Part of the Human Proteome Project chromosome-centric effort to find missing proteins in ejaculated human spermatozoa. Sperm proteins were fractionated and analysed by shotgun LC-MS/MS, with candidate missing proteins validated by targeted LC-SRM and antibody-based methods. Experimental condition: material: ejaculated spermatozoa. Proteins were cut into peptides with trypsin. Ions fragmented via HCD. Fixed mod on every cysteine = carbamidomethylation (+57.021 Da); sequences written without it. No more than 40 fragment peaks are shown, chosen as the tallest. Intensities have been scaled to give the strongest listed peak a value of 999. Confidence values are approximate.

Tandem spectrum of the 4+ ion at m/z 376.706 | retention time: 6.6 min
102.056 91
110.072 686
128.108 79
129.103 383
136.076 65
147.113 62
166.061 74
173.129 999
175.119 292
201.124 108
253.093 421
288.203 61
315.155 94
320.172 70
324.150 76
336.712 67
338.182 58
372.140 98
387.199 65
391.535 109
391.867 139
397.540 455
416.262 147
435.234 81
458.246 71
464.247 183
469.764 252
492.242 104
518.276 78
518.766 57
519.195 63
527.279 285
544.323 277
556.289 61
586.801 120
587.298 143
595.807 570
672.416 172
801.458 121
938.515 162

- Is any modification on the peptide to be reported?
  Negative.

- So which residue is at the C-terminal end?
  Arginine, R.

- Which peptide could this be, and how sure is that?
  ISIHDHEKQQLR (prob. 0.99)

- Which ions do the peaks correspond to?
  y1 (175.119), y2 (288.203), y3 (416.262), y4 (544.323), y5 (672.416), y5(2+) (336.712), y6 (801.458), y7 (938.515), y7(2+) (469.764), y8(2+) (527.279), y9(2+) (595.807), y9(3+) (397.540), y10(3+) (435.234), y11(3+) (464.247), b2 (201.124), y8-H2O(2+) (518.276), y8-NH3(2+) (518.766), y9-H2O(2+) (586.801), y9-NH3(2+) (587.298), a2 (173.129), internal HD (253.093), internal SIH-H2O (320.172), internal SIH (338.182), internal HDHE (519.195), imm E (102.056), imm H (110.072)

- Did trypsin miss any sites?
  Cleavage did not occur after K8; the total is 1.

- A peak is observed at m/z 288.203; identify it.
  It is y2 at m/z 288.203: the last 2 residues (LR), charge 1+.

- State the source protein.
  Golgi-associated RAB2 interactor protein 3 (GARIN3, Q8TC56), residues 130 to 141.

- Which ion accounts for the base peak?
  m/z 173.129 corresponds to a2, i.e. the first 2 residues (IS), charge 1+, minus CO.